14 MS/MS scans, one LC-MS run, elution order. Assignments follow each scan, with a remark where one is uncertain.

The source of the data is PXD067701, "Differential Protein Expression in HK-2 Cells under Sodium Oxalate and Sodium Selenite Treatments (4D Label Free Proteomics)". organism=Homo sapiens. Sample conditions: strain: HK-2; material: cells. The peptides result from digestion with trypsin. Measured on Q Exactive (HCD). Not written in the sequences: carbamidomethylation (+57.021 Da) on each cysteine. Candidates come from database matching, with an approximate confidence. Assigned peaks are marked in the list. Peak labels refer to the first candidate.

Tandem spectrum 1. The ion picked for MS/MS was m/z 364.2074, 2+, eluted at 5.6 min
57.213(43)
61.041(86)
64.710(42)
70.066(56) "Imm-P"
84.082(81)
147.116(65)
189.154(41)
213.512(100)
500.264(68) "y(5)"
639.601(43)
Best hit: ARPGGNR
Confidence in the match: 60%
Other contenders: none found
Measured neutral mass: 726.400 Da

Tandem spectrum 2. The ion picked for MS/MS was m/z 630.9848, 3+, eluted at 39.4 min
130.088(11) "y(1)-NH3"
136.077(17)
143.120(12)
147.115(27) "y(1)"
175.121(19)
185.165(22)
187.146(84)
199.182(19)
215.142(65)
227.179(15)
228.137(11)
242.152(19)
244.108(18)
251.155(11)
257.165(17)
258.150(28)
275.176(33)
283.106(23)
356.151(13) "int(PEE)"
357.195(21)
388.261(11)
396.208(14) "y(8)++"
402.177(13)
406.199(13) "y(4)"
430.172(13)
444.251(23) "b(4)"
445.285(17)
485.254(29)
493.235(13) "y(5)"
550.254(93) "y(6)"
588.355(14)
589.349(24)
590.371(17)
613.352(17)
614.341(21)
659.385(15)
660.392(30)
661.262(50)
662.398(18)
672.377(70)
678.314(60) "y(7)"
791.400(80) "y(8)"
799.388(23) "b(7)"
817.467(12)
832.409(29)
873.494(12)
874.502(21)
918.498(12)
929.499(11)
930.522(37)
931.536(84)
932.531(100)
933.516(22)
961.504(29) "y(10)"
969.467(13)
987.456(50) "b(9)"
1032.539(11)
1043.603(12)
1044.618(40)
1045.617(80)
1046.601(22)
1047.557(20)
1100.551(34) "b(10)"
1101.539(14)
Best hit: SDKLPEEMGLLQGSSGDK
Confidence in the match: 99%
Other contenders: none found
Precursor error: +15.1 ppm | Explained intensity: 26% | Source protein: Cell surface glycoprotein MUC18 (MCAM, P43121) | Measured neutral mass: 1889.933 Da

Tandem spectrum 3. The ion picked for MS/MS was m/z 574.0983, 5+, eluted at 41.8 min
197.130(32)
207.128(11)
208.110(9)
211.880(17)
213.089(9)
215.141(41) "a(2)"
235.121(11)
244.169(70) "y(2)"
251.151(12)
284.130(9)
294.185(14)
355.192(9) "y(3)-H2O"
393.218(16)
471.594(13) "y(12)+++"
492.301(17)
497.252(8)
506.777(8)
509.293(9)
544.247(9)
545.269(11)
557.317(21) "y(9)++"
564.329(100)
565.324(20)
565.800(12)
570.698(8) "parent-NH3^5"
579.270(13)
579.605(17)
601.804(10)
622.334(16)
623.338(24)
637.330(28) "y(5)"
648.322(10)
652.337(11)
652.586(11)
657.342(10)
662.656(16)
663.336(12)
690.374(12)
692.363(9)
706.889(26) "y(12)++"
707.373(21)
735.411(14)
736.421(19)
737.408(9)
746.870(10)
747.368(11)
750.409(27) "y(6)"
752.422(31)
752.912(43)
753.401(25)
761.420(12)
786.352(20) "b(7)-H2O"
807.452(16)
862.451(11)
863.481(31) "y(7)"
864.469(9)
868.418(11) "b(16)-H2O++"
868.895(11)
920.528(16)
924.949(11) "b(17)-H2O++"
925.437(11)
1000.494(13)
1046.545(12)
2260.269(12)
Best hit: ELESAHHPFTAPHPSDIHLLYTEPK
Confidence in the match: 90%
Other contenders: none found
Precursor error: +16.2 ppm | Explained intensity: 28% | Source protein: Aspartate--tRNA ligase, mitochondrial (DARS2, Q6PI48) | Measured neutral mass: 2865.455 Da

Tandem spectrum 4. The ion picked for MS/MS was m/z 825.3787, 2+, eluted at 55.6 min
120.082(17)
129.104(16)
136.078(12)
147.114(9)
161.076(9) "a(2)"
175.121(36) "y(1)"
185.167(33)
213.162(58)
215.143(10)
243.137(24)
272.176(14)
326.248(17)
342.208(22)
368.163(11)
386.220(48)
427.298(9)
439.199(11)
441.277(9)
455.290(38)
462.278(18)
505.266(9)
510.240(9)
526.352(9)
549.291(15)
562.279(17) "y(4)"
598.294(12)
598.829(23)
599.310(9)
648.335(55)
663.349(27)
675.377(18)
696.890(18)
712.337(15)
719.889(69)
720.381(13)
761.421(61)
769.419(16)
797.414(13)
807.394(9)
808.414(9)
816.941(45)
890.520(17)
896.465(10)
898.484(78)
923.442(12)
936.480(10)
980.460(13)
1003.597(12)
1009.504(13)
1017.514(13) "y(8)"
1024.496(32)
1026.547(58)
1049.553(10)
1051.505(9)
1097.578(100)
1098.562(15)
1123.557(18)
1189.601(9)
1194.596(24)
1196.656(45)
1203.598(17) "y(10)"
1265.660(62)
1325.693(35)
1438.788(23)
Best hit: GMEEGEDNLLCNLR
Confidence in the match: 90%
Other contenders: none found
Precursor error: +14.7 ppm | Explained intensity: 6% | Source protein: Integrator complex subunit 2 (INTS2, Q9H0H0) | Measured neutral mass: 1648.743 Da
Probable second peptide in the scan: EQQAAVTSSIMQAMR, 2+, precursor 825.91. Ions: 923.442 = y(8), 1024.496 = y(9), 1123.557 = y(10), 1194.596 = y(11)

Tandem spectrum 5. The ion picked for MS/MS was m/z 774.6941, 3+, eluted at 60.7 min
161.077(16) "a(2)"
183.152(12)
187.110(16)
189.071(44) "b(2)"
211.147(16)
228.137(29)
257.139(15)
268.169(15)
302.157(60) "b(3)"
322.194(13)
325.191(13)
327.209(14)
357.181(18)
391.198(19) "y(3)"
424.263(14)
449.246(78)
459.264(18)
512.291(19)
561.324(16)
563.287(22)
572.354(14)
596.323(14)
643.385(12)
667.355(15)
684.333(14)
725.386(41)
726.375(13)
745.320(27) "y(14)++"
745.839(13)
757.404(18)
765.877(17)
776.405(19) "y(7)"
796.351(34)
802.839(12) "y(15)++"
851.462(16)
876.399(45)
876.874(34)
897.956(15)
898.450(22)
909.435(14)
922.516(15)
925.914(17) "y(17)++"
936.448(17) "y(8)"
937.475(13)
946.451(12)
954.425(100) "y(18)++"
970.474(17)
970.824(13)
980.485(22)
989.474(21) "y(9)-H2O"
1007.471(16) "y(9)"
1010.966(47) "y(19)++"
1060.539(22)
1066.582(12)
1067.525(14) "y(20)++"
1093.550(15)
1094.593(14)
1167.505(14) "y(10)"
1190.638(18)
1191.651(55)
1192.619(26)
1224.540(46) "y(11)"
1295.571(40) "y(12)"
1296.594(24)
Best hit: GMLLGVFDGHAGCACSQAVSER
Confidence in the match: 90%
Other contenders: none found
Precursor error: +10.9 ppm | Explained intensity: 36% | Source protein: [Pyruvate dehydrogenase [acetyl-transferring]]-phosphatase 1, mitochondrial (PDP1, Q9P0J1) | Measured neutral mass: 2321.060 Da

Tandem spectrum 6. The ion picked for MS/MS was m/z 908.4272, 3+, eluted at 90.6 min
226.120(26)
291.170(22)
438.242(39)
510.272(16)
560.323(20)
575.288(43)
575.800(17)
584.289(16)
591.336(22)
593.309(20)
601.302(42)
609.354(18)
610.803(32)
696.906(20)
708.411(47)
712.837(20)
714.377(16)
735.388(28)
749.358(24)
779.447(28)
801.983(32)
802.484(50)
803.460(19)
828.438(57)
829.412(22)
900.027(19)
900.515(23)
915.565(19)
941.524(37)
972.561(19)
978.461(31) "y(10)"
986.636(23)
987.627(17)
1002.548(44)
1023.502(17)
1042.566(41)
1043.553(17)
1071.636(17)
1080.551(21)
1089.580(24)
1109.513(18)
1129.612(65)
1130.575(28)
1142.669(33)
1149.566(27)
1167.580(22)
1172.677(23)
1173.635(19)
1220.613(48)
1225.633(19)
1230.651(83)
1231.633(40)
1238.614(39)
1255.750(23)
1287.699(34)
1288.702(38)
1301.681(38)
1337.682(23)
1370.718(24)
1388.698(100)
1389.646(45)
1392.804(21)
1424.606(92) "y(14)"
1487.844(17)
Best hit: TVNCVSWNPQIPSMMASASDDGTVR
Confidence in the match: 60%
Other contenders: none found
Measured neutral mass: 2722.260 Da

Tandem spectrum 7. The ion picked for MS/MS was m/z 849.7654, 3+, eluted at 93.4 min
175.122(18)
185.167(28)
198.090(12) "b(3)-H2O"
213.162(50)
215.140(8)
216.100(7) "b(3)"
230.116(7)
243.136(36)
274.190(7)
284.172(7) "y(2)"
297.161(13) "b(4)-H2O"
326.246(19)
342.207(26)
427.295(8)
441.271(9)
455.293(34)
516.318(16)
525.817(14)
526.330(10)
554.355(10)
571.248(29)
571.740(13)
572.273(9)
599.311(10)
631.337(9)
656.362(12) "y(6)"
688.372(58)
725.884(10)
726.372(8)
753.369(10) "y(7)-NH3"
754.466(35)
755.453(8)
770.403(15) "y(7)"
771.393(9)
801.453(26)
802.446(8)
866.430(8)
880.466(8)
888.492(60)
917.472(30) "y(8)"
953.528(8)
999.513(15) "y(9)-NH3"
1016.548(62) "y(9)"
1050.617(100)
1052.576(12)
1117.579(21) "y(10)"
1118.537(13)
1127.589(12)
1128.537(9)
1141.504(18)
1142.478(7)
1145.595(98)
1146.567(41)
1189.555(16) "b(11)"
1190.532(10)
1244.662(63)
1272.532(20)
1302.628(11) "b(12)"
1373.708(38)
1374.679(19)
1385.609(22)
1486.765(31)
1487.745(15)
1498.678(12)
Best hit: GSAVCVYHLSDIQTVFNGPFAHK
Confidence in the match: 90%
Other contenders: none found
Precursor error: +14.4 ppm | Explained intensity: 17% | Source protein: Semaphorin-3C (SEMA3C, Q99985) | Measured neutral mass: 2546.274 Da
Probable second peptide in the scan: IEAAHCLACDMLIPAQPQLLQR, 3+, precursor 850.11. Ions: 175.122 = y(1), 243.136 = b(2), 754.466 = y(6), 866.430 = b(8), 1050.617 = y(9), 1272.532 = b(11), 1385.609 = b(12)

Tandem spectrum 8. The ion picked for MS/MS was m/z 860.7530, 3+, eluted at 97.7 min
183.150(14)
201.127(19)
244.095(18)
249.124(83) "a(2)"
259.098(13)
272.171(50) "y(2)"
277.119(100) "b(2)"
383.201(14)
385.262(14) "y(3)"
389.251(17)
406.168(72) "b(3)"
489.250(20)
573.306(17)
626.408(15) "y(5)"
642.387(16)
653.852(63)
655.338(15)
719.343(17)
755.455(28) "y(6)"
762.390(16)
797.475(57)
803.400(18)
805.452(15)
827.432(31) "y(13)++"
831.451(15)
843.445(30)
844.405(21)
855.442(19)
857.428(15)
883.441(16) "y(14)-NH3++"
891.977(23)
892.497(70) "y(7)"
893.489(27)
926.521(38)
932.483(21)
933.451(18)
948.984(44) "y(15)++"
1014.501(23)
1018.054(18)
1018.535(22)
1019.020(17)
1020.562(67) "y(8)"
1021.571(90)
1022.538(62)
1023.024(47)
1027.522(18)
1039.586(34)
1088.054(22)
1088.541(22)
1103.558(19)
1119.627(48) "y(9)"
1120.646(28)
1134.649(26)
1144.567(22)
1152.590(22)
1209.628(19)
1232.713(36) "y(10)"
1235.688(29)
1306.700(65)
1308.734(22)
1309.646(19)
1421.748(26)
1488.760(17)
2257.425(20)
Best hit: FEEMFNENCFLVQHEQILPR
Confidence in the match: 99%
Other contenders: none found
Precursor error: +16.8 ppm | Explained intensity: 34% | Source protein: Zinc finger protein 460 (ZNF460, Q14592) | Measured neutral mass: 2579.237 Da

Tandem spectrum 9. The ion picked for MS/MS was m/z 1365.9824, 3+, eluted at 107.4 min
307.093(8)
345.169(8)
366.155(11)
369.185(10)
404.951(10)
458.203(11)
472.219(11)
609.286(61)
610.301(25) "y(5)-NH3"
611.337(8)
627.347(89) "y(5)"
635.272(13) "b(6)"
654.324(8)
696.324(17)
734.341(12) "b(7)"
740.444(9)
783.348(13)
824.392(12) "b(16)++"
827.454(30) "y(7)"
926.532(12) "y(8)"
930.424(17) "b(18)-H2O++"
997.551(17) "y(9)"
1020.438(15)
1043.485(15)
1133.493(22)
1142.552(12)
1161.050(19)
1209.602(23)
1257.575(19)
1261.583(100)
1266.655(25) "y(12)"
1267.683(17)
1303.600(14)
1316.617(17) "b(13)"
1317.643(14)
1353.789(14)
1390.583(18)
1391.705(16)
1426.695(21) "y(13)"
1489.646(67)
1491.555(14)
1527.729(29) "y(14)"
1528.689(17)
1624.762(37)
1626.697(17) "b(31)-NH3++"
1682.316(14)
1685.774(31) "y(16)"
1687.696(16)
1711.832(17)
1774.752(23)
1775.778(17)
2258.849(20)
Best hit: GDADLYVSASSLHPSFDDYELQSATCGPDAVSIPAHFR
Confidence in the match: 90%
Other contenders: none found
Precursor error: +16.1 ppm | Explained intensity: 33% | Source protein: UPF0669 protein C6orf120 (C6orf120, Q7Z4R8) | Measured neutral mass: 4094.925 Da

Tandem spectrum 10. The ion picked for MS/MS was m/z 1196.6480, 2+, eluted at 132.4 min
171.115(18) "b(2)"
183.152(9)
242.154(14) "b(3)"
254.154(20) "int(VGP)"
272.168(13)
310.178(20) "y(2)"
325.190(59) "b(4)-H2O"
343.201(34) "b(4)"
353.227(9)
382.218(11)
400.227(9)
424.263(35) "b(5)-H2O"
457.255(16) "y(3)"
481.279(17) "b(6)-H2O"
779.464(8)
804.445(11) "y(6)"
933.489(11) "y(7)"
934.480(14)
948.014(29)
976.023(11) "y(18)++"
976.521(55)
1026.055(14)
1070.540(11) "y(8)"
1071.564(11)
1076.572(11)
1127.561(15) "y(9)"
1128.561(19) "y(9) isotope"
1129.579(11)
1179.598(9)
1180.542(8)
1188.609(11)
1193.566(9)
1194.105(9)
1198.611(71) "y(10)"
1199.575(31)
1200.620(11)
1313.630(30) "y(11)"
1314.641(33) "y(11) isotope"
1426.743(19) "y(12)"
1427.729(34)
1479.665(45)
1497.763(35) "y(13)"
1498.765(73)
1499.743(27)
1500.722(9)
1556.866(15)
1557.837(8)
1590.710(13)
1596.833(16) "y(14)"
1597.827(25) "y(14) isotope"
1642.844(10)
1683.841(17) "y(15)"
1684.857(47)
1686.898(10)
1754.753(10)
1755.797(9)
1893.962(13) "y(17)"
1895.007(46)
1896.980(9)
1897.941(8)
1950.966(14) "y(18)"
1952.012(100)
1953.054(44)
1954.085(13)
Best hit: AVATVGPISVAIDAGHESFLFYK
Confidence in the match: 99%
Other contenders: none found
Precursor error: +14.2 ppm | Explained intensity: 41% | Source protein: Procathepsin L (CTSL, P07711) | Measured neutral mass: 2391.281 Da

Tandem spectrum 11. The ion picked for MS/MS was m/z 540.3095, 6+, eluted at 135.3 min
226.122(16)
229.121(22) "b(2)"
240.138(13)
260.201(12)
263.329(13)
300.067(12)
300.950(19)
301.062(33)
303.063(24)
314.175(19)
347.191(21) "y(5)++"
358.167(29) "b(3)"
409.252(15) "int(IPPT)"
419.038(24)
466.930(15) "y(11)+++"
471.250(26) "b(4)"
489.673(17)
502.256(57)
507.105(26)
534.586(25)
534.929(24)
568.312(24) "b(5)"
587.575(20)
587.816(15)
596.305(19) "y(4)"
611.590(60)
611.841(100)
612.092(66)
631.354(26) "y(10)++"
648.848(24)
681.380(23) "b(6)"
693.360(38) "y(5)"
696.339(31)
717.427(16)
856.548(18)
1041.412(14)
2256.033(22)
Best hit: DLELPIIPPTHLDLSALHNVLNKPFHHR
Confidence in the match: 90%
Other contenders: none found
Precursor error: +15.9 ppm | Explained intensity: 26% | Source protein: Actin remodeling regulator NHS (NHS, Q6T4R5) | Measured neutral mass: 3235.813 Da

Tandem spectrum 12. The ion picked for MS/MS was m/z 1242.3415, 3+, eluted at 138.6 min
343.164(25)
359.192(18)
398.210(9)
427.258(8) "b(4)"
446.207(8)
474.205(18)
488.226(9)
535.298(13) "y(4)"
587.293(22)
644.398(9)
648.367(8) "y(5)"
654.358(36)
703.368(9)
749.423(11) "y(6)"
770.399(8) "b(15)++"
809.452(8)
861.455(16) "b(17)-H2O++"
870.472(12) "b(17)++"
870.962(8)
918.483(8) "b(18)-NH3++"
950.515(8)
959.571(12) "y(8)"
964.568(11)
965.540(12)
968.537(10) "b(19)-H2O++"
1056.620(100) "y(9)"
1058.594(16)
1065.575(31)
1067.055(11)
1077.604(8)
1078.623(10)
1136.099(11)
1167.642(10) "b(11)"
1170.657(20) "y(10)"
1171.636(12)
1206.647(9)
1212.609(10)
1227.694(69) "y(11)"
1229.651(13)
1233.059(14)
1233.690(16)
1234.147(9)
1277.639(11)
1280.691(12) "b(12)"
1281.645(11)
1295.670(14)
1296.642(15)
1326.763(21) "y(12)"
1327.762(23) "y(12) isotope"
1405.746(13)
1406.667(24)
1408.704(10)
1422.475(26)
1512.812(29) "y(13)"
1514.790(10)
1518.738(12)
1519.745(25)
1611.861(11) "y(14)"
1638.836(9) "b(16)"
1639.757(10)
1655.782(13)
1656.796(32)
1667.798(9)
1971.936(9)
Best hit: IVVDPKPTTTDIGSDVTLTCVWVGNPPLTLTWTK
Confidence in the match: 90%
Other contenders: none found
Precursor error: +15.9 ppm | Explained intensity: 40% | Source protein: Kin of IRRE-like protein 1 (KIRREL1, Q96J84) | Measured neutral mass: 3724.003 Da

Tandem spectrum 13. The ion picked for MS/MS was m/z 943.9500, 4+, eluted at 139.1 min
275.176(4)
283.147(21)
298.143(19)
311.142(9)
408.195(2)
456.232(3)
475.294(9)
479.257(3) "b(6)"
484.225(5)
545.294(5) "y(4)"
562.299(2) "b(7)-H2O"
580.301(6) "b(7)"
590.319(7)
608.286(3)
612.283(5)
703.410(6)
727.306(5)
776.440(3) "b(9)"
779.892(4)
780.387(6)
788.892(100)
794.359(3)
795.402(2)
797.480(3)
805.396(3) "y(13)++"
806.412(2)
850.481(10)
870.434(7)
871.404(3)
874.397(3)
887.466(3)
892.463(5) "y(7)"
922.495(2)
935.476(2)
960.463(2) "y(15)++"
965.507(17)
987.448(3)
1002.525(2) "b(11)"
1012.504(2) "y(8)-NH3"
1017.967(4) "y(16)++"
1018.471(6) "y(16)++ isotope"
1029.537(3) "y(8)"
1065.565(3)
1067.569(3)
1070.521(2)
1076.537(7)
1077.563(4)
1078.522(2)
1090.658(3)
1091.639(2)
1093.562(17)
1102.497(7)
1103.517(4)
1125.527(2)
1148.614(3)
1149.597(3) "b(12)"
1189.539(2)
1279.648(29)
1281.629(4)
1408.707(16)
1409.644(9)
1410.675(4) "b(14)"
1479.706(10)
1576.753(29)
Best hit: GGGPPLTPVPEFCTNDVDFYCATTFHSFLPLCR
Confidence in the match: 90%
Other contenders: none found
Precursor error: +14.5 ppm | Explained intensity: 11% | Source protein: Beta-1,3-glucosyltransferase (B3GLCT, Q6Y288) | Measured neutral mass: 3771.771 Da
Probable second peptide in the scan: FYPAEWQDFLDSLQK, 2+, precursor 943.97. Ions: 311.142 = b(2), 408.195 = b(3), 590.319 = y(5), 794.359 = b(6), 1093.562 = y(9)

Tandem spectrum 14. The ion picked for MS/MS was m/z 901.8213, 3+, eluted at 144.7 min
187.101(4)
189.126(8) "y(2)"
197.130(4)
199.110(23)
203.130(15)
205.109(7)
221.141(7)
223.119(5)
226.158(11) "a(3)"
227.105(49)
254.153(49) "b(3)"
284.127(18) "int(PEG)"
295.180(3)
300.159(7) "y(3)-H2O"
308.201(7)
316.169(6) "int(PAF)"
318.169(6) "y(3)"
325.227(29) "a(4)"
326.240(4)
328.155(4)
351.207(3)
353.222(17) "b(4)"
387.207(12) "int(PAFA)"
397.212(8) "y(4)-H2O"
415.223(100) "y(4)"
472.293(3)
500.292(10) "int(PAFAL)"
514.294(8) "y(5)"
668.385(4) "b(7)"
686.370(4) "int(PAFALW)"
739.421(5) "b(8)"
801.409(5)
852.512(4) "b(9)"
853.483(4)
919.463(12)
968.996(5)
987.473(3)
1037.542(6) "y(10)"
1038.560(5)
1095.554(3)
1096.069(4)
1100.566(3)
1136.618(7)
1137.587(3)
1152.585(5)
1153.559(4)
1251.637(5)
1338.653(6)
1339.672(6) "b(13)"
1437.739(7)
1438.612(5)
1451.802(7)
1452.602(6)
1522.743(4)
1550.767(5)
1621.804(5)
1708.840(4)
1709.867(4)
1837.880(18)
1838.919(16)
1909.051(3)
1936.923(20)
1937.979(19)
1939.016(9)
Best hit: GPVVPAFALWDGELLTHSGLEVPEGL
Confidence in the match: 99%
Other contenders: none found
Precursor error: +17.2 ppm | Explained intensity: 48% | Source protein: SPRY domain-containing protein 4 (SPRYD4, Q8WW59) | Measured neutral mass: 2702.442 Da